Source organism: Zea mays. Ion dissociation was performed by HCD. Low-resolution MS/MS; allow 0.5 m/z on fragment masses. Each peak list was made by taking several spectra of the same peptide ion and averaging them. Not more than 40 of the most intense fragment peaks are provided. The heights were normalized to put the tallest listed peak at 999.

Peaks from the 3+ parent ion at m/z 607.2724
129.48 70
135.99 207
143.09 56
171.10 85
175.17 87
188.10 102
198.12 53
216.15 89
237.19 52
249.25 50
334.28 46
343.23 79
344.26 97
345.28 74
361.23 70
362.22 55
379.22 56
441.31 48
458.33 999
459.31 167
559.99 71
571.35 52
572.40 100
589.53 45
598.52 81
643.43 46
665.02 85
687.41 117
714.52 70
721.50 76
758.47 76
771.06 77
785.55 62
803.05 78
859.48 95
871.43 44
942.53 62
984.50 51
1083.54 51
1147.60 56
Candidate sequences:
#1 NTYLGQHM(+15.99)TAGGDPGER (high)
Mods: oxidation on M8 | Elemental formula: C74H114N24O28S | Monoisotopic mass: 1818.7955 Da | Matched intensity: 64% | Order not shown by the fragments: N1-T2, G5-Q6, H7-M8, G11-D13, P14-E16
Marked peaks:
| m/z | ion |
|---|---|
| 175.17 | y1+ |
| 458.33 | y4+ |
| 687.41 | y7+ |
| 758.47 | y8+ |
| 859.48 | y9+ |
| 572.40 | y11++ |
| 665.02 | y13++ |
| 803.05 | y15++ |
| 216.15 | b2+ |
| 379.22 | b3+ |
| 343.23 | y3-H2O+ |
| 441.31 | y4-NH3+ |
| 198.12 | b2-H2O+ |
| 188.10 | a2+ |
| 344.26 | y3-NH3+ or y7++ |
| 135.99 | Y immonium |
| 459.31 | y4+ isotope |